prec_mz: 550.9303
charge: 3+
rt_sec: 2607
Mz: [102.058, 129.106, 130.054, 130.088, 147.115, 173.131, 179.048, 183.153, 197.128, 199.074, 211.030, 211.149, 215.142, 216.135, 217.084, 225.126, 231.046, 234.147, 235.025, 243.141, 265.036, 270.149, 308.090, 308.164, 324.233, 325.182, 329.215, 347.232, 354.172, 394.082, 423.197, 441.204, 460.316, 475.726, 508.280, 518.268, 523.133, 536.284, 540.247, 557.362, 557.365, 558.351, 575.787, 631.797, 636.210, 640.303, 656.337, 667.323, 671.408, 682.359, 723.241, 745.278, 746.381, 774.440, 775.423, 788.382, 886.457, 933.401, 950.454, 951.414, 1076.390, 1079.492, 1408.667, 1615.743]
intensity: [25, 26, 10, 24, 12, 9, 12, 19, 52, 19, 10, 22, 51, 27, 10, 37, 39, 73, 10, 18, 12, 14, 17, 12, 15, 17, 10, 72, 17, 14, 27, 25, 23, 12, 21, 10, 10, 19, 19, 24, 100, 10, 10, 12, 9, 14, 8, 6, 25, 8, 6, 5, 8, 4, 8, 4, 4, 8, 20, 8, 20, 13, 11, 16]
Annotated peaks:
m/z 147.115: y1 +K
m/z 234.147: y2 +S
m/z 347.232: y3 +I
m/z 460.316: y4 +I
m/z 557.365: y5 +P
m/z 671.408: y6 +N
m/z 1079.492: y7 +C[+305.0682]
m/z 540.247: y7^2
m/z 640.303: y9^2 +SI
m/z 1408.667: y10 +E
m/z 130.088: y1-17
m/z 216.135: y2-18
m/z 329.215: y3-18
m/z 631.797: y9-17^2
m/z 225.126: b2-18
m/z 354.172: b3-18
m/z 441.204: b4-18
m/z 1076.390: b7-18
m/z 215.142: a2
m/z 199.074: internal ES-18
m/z 217.084: internal ES
m/z 523.133: internal C[+305.0682]N
Top candidate: ELESIC[+305.0682]NPIISK (70%) or ELESLC[+305.0682]NPIISK (15%)
The sequence fits with Ile and with Leu.
Observed mass: 1649.769 Da

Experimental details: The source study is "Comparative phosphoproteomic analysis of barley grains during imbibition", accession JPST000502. Recorded for this sample: organism: Hordeum vulgare; strain: Golden Promise; material: embryo; extract: phosphopeptide enrichment (HAMMOC, titania). Digestion enzyme: trypsin. Instrument = TripleTOF 5600.